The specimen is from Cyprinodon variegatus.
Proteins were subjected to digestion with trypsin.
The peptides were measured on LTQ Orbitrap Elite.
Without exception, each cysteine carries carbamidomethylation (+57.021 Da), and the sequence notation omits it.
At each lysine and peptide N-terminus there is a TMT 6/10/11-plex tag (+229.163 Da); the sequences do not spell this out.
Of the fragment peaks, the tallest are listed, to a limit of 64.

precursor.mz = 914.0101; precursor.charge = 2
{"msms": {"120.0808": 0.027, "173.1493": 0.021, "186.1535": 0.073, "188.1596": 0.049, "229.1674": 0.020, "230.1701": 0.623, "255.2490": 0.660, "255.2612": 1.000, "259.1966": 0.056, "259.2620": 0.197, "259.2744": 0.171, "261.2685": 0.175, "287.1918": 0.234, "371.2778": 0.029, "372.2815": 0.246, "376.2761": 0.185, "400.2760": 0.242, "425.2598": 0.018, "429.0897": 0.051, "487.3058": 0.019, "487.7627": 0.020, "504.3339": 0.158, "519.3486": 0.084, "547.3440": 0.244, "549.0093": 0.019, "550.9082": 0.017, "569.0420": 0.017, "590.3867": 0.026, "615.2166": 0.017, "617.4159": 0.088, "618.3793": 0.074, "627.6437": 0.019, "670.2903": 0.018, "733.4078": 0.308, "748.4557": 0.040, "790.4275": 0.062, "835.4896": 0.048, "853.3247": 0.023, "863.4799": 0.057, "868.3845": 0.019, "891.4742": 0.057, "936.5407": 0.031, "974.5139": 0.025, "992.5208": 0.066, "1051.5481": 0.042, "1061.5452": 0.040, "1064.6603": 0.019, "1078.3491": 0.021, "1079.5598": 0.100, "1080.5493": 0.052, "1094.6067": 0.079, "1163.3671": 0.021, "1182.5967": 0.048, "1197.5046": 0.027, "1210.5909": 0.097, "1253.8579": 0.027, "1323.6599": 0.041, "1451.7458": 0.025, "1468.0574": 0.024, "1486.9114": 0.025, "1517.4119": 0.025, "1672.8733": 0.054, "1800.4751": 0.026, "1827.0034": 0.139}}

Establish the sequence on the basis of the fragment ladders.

Precursor m/z 914.0101, charge 2+, neutral mass 1826.006 Da.

y ladder, starting at 19.018 for water plus a proton, read from the C-terminus:
y1 376.2761: +357.2583 = K(+229.16)
y2 504.3339: +128.0578 = Q
y3 617.4159: +113.0820 = L/I
y4 748.4557: +131.0398 = M
y5 835.4896: +87.0339 = S
y6 936.5407: +101.0511 = T
y8 1094.6067: +158.0660 = a gap consistent with A + S, or G + T
From the final y ion to the whole peptide (MH+): 732.41 = an unread stretch

Starting from a proton (1.007), the b series reads from the N-terminus:
b1 287.1918: +286.1845 = G with the terminal +229.16
b2 400.2760: +113.0842 = L/I
b3 547.3440: +147.0680 = F
b4 618.3793: +71.0353 = A
b5 733.4078: +115.0285 = D
b6 790.4275: +57.0197 = G
b7 891.4742: +101.0467 = T
b8 992.5208: +101.0466 = T
b9 1079.5598: +87.0390 = S
b10 1210.5909: +131.0311 = M
b12 1451.7458: +241.1549 = a gap consistent with L/I + Q
From the end of the b ladder to the whole peptide (MH+, less water): 357.26 = K(+229.16)

Match = GLFADGTTSMLQK, mass (calc.) = 1826.001 Da. The masses do not tell L from I, so that choice is not read from the ladders.

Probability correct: 99%
Matched peaks: 120.0808: imm F | 230.1701: intact tag | 259.1966: a1+ | 287.1918: b1+ | 372.2815: a2+ | 376.2761: y1+ | 400.2760: b2+ | 487.3058: y2-NH3+ | 504.3339: y2+ | 519.3486: a3+ | 547.3440: b3+ | 590.3867: a4+ | 617.4159: y3+ | 618.3793: b4+ | 733.4078: b5+ | 748.4557: y4+ | 790.4275: b6+ | 835.4896: y5+ | 863.4799: a7+ | 891.4742: b7+ | 936.5407: y6+ | 974.5139: b8-H2O+ | 992.5208: b8+ | 1061.5452: b9-H2O+ | 1079.5598: b9+ | 1094.6067: y8+ | 1182.5967: a10+ | 1210.5909: b10+ | 1451.7458: b12+ | 1827.0034: parent+